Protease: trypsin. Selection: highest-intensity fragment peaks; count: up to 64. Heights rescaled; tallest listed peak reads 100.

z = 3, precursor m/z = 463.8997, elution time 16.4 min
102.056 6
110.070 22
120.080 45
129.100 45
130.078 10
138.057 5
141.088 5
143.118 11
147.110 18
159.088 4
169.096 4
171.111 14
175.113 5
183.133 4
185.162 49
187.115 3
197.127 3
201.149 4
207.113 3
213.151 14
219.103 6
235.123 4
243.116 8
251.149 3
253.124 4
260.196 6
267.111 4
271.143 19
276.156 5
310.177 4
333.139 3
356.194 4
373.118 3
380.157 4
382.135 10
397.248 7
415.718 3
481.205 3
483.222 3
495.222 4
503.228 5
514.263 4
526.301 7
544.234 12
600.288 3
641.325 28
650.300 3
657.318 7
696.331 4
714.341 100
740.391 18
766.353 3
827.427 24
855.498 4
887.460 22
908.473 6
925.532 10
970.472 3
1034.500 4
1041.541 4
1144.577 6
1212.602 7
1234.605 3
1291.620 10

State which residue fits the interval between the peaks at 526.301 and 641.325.
With a residue mass of 115.027, aspartate (D) matches the gap of 115.024.

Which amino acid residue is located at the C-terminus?
K (lysine).

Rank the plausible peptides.
LGNAM[+15.9949]FVDEHLK (secure)

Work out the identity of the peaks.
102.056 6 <E immonium>
110.070 22 <H immonium>
120.080 45 <F immonium>
129.100 45 <?>
130.078 10 <?>
138.057 5 <?>
141.088 5 <?>
143.118 11 <a2>
147.110 18 <y1>
159.088 4 <?>
169.096 4 <?>
171.111 14 <b2>
175.113 5 <?>
183.133 4 <?>
185.162 49 <?>
187.115 3 <?>
197.127 3 <?>
201.149 4 <?>
207.113 3 <?>
213.151 14 <?>
219.103 6 <?>
235.123 4 <?>
243.116 8 <?>
251.149 3 <?>
253.124 4 <?>
260.196 6 <y2>
267.111 4 <?>
271.143 19 <?>
276.156 5 <?>
310.177 4 <?>
333.139 3 <?>
356.194 4 <b4>
373.118 3 <?>
380.157 4 <?>
382.135 10 <int. DEH>
397.248 7 <?>
415.718 3 <?>
481.205 3 <int. VDEH>
483.222 3 <?>
495.222 4 <int. DEHL>
503.228 5 <b5>
514.263 4 <?>
526.301 7 <y4>
544.234 12 <?>
600.288 3 <?>
641.325 28 <y5>
650.300 3 <b6>
657.318 7 <?>
696.331 4 <?>
714.341 100 <?>
740.391 18 <y6>
766.353 3 <?>
827.427 24 <?>
855.498 4 <?>
887.460 22 <y7>
908.473 6 <?>
925.532 10 <?>
970.472 3 <?>
1034.500 4 <y8>
1041.541 4 <y9-CH4SO>
1144.577 6 <?>
1212.602 7 <y11-CH4SO>
1234.605 3 <?>
1291.620 10 <?>

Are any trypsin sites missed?
Missed sites: 0.

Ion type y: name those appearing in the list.
y1, y2, y4, y5, y6, y7 and y8.

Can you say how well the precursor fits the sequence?
Calculation gives m/z 463.8992, hence an error of +1.0 ppm.

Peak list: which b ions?
b2, b4, b5 and b6.